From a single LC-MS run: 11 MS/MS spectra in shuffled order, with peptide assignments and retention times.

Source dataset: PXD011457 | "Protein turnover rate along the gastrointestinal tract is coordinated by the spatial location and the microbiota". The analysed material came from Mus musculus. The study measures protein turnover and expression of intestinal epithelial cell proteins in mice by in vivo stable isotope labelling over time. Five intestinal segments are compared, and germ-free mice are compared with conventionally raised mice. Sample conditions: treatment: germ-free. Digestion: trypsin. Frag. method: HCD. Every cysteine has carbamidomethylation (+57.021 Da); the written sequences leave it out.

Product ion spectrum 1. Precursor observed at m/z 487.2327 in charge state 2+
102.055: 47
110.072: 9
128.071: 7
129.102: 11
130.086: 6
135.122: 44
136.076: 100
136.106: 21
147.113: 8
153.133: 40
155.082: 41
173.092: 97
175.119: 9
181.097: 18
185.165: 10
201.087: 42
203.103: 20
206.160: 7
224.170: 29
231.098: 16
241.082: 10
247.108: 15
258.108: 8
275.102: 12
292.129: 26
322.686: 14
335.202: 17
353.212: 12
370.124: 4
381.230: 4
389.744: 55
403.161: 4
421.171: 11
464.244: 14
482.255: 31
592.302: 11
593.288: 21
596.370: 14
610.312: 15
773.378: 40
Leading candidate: AEYQEEAK[+6.0201] - 0.99
Explained peaks:
y1 +K[+6.0201]: 153.133
y2 +A: 224.170
y3 +E: 353.212
y4 +E: 482.255
y5 +Q: 610.312
y6 +Y: 773.378
b2 +AE: 201.087
y1-H2O: 135.122
y1-NH3: 136.106
y2-H2O: 206.160
y3-H2O: 335.202
y4-H2O: 464.244
y5-H2O: 592.302
y5-NH3: 593.288
a2: 173.092
int QE: 258.108
int YQ: 292.129
int EYQ-H2O: 403.161
int EYQ: 421.171
E immonium: 102.055
Y immonium: 136.076
tR = 8.6 min

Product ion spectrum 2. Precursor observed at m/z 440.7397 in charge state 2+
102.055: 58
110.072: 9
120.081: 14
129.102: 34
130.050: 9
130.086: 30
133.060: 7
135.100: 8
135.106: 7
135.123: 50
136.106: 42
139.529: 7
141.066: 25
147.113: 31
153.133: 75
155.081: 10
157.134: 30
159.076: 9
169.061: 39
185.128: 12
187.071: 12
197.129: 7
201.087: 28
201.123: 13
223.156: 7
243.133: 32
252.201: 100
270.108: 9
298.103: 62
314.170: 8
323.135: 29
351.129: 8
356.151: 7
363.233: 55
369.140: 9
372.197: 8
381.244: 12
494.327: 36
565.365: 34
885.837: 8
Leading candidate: EGEALEVK[+6.0201] - 0.99
Explained peaks:
y1 +K[+6.0201]: 153.133
y2 +V: 252.201
y3 +E: 381.244
y4 +L: 494.327
y5 +A: 565.365
b2 +EG: 187.071
y1-H2O: 135.123
y1-NH3: 136.106
y3-H2O: 363.233
b2-H2O: 169.061
b3-H2O: 298.103
b4-H2O: 369.140
a1: 102.055
a2: 159.076
int AL-CO: 157.134
int AL: 185.128
int EA: 201.087
int LE: 243.133
int EAL: 314.170
tR = 17.2 min

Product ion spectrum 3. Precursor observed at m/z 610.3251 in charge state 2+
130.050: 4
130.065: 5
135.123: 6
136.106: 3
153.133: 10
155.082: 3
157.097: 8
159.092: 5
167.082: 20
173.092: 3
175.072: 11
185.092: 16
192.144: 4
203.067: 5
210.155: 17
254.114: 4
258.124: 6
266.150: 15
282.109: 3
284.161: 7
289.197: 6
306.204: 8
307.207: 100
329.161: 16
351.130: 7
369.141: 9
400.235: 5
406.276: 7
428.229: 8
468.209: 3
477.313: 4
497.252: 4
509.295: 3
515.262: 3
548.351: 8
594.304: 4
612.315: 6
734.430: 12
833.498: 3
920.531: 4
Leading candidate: DSPSVWAAVPGK[+6.0201] - 0.99
Explained peaks:
y1 +K[+6.0201]: 153.133
y2 +G: 210.155
y3 +P: 307.207
y4 +V: 406.276
y5 +A: 477.313
y6 +A: 548.351
y7 +W: 734.430
y8 +V: 833.498
y9 +S: 920.531
y10^2 +P: 509.295
b2 +DS: 203.067
y1-H2O: 135.123
y1-NH3: 136.106
y2-H2O: 192.144
y3-H2O: 289.197
b3-H2O: 282.109
b4-H2O: 369.141
b5-H2O: 468.209
a2: 175.072
int PG: 155.082
int SP-CO: 157.097
int SP-H2O: 167.082
int SP: 185.092
int WA: 258.124
int PSV-H2O: 266.150
int PSV: 284.161
int WAA: 329.161
int VWAA: 428.229
int PSVWAA: 612.315
W immonium: 159.092
tR = 42.1 min

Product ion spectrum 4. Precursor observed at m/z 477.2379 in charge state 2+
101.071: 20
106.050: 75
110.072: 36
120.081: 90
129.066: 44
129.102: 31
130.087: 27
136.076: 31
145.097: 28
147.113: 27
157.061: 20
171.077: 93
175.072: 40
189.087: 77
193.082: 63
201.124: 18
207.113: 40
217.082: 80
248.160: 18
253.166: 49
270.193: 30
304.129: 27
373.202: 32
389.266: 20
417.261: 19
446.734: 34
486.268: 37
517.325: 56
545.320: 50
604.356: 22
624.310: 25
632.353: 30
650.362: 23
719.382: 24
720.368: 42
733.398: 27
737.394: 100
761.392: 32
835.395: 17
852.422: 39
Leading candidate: TDLRFQSS - 0.99
Explained peaks:
y1 +S: 106.050
y2 +S: 193.082
y5 +RFQ: 624.310
y6 +L: 737.394
y7 +D: 852.422
b2 +TD: 217.082
b4 +LR: 486.268
b6 +FQ: 761.392
y2-H2O: 175.072
y6-H2O: 719.382
y6-NH3: 720.368
y7-NH3: 835.395
a2: 189.087
a6: 733.398
int LR: 270.193
int LRF: 417.261
int LRFQ: 545.320
Q immonium: 101.071
F immonium: 120.081
tR = 23.9 min

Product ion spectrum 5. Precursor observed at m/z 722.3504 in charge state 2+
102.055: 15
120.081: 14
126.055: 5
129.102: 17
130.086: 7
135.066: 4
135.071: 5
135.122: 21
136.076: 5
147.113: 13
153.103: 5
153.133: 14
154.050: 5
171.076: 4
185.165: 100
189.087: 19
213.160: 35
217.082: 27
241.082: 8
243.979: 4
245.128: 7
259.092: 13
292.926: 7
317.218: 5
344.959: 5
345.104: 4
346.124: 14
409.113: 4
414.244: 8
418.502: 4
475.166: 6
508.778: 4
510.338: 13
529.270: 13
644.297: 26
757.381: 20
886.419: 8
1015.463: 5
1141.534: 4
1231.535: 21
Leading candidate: VLSEEEIDDNFK[+6.0201] - 0.99
Explained peaks:
y1 +K[+6.0201]: 153.133
y3 +NF: 414.244
y4 +D: 529.270
y5 +D: 644.297
y6 +I: 757.381
y7 +E: 886.419
y8 +E: 1015.463
y10 +SE: 1231.535
b2 +VL: 213.160
y1-H2O: 135.122
a2: 185.165
int SE-CO: 189.087
int SE: 217.082
int EE-H2O: 241.082
int EE: 259.092
int DDN: 345.104
int SEE: 346.124
int SEEE: 475.166
E immonium: 102.055
F immonium: 120.081
tR = 42.8 min

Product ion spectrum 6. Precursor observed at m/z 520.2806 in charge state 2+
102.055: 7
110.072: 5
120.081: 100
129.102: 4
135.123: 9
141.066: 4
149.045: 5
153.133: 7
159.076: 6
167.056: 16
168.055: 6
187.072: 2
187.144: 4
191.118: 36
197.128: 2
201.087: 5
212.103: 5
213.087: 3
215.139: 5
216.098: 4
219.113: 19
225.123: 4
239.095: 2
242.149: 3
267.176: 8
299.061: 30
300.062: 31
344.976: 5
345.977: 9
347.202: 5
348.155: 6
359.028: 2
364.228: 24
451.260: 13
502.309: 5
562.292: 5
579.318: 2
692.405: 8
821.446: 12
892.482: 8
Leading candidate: FAELQSPNK[+6.0201] - 0.99
Explained peaks:
y1 +K[+6.0201]: 153.133
y2 +N: 267.176
y3 +P: 364.228
y4 +S: 451.260
y5 +Q: 579.318
y6 +L: 692.405
y7 +E: 821.446
y8 +A: 892.482
b2 +FA: 219.113
b3 +E: 348.155
y1-H2O: 135.123
y3-NH3: 347.202
y5-NH3: 562.292
a2: 191.118
int AE: 201.087
int PN: 212.103
int QS: 216.098
int LQ: 242.149
E immonium: 102.055
F immonium: 120.081
tR = 24.1 min

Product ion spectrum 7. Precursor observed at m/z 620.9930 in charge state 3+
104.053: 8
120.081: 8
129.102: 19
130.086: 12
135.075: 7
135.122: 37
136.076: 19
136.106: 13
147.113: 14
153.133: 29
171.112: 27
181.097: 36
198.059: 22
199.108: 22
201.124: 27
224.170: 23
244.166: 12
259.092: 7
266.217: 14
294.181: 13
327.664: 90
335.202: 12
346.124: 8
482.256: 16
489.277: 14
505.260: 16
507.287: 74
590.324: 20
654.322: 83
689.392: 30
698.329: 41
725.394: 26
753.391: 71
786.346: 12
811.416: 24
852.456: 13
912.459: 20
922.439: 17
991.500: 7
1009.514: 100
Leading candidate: K[+6.0201]GESVM[+15.9949]VVPTLSEEEAK[+6.0201] - 0.99
Explained peaks:
y1 +K[+6.0201]: 153.133
y2 +A: 224.170
y4 +EE: 482.256
y6 +SE: 698.329
y7 +L: 811.416
y8 +T: 912.459
y9 +P: 1009.514
y9^2: 505.260
b5: 507.287
b6 +M[+15.9949]: 654.322
b6^2: 327.664
b7 +V: 753.391
b8 +V: 852.456
y1-H2O: 135.122
y1-NH3: 136.106
y3-H2O: 335.202
y9-H2O: 991.500
b5-H2O: 489.277
b6-CH4SO: 590.324
b7-CH4SO: 689.392
a7: 725.394
int PT-CO: 171.112
int PT-H2O: 181.097
int PT: 199.108
int LS: 201.124
int EE: 259.092
int SEE: 346.124
M immonium: 104.053
tR = 35.3 min

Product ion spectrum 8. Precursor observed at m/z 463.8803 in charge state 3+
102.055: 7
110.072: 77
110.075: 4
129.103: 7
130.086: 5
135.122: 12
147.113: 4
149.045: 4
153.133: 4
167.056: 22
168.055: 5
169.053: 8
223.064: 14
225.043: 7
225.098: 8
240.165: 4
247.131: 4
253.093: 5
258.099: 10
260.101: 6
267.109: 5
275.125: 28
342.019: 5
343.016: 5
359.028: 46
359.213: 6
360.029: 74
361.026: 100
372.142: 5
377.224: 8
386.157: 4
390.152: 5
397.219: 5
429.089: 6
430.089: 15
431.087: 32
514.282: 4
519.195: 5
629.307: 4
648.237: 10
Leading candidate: HHEDEIDHHSK[+6.0201] - 0.99
Explained peaks:
y1 +K[+6.0201]: 153.133
y2 +S: 240.165
y3 +H: 377.224
y4 +H: 514.282
y5 +D: 629.307
b2 +HH: 275.125
b4 +ED: 519.195
b4^2: 260.101
b5 +E: 648.237
y1-H2O: 135.122
y3-H2O: 359.213
b3-H2O: 386.157
a2: 247.131
int DHH: 390.152
E immonium: 102.055
H immonium: 110.072
tR = 4.2 min

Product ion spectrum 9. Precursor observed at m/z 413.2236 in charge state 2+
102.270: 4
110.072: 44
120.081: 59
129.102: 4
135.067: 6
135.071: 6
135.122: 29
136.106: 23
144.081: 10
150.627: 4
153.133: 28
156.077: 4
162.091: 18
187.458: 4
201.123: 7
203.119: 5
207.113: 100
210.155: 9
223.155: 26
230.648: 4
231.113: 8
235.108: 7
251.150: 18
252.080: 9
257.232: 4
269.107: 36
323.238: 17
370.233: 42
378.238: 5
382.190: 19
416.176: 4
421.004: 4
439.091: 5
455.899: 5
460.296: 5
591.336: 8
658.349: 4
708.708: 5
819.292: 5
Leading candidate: SFMHIGK[+6.0201] - 0.99
Explained peaks:
y1 +K[+6.0201]: 153.133
y2 +G: 210.155
y3 +I: 323.238
y4 +H: 460.296
y5 +M: 591.336
b2 +SF: 235.108
y1-H2O: 135.122
y1-NH3: 136.106
a2: 207.113
int HI-CO: 223.155
int HI: 251.150
int MH: 269.107
int MHI: 382.190
int FMH: 416.176
H immonium: 110.072
F immonium: 120.081
tR = 24.7 min

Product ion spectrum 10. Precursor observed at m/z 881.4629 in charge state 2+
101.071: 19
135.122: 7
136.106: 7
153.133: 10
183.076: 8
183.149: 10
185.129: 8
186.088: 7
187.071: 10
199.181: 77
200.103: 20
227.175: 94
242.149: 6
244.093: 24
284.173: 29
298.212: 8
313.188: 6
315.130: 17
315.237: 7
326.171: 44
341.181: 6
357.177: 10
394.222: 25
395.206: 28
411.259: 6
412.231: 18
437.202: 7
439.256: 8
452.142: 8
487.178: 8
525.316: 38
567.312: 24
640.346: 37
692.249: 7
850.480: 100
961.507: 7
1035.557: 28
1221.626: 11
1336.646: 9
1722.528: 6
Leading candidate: ILAQDGEGQPIDIQMK[+6.0201] - 0.99
Explained peaks:
y1 +K[+6.0201]: 153.133
y2 +M: 284.173
y3 +Q: 412.231
y4 +I: 525.316
y5 +D: 640.346
y7 +PI: 850.480
y9 +GQ: 1035.557
y11 +GE: 1221.626
y12 +D: 1336.646
b2 +IL: 227.175
b3 +A: 298.212
y1-H2O: 135.122
y1-NH3: 136.106
y3-H2O: 394.222
y3-NH3: 395.206
y8-NH3: 961.507
a2: 199.181
int LA: 185.129
int GQ: 186.088
int GE: 187.071
int AQ: 200.103
int IQ: 242.149
int QD: 244.093
int LAQ: 313.188
int AQD: 315.130
int PID: 326.171
int DIQ: 357.177
int PIDI: 439.256
int PIDIQ: 567.312
Q immonium: 101.071
tR = 44.9 min

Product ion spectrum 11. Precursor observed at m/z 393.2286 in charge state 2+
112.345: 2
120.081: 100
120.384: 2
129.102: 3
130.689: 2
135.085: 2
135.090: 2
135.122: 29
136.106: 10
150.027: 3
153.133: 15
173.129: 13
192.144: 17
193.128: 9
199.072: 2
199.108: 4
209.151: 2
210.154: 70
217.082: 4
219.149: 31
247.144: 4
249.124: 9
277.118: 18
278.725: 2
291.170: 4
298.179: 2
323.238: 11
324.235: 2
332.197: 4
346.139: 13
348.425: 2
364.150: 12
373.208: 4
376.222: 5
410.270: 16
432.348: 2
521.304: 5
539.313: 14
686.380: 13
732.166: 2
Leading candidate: VFESIGK[+6.0201] - 0.99
Explained peaks:
y1 +K[+6.0201]: 153.133
y2 +G: 210.154
y3 +I: 323.238
y4 +S: 410.270
y5 +E: 539.313
y6 +F: 686.380
b2 +VF: 247.144
y1-H2O: 135.122
y1-NH3: 136.106
y2-H2O: 192.144
y2-NH3: 193.128
y5-H2O: 521.304
a2: 219.149
int ES-H2O: 199.072
int ES: 217.082
int FE-CO: 249.124
int FE: 277.118
int FES-H2O: 346.139
int FES: 364.150
F immonium: 120.081
tR = 22.9 min